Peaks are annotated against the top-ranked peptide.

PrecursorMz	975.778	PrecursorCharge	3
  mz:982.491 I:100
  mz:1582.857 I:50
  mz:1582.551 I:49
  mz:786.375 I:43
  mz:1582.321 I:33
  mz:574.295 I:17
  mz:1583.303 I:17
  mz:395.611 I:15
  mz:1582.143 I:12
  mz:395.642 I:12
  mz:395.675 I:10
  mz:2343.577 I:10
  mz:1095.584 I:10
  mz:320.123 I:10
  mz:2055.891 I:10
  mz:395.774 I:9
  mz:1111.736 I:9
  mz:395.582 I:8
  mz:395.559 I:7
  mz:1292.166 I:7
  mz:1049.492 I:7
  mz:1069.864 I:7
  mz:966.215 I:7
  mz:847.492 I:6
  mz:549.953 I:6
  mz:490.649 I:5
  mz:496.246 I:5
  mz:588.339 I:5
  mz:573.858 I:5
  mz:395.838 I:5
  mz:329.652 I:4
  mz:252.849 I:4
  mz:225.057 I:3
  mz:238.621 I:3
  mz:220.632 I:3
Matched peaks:
mz,ion
320.123,b3
574.295,y5
786.375,y7
982.491,y9
1095.584,y10
Best hit: DGFLSLM[Oxidation]GEDLNMFEDIPVPDNEVGR
Confidence in the match: very weak
Other contenders: DGFLSLMGEDLNM[Oxidation]FEDIPVPDNEVGR (very weak)
These differ only in where the modification sits.
Measured neutral mass: 2924.312 Da

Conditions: Species sampled: Schistosoma mansoni. The sample: material: esophageal fragment of adult worm; time: adult, 45 days after mouse infection. Protein digestion was performed with trypsin. Spectra were acquired on Q Exactive HF.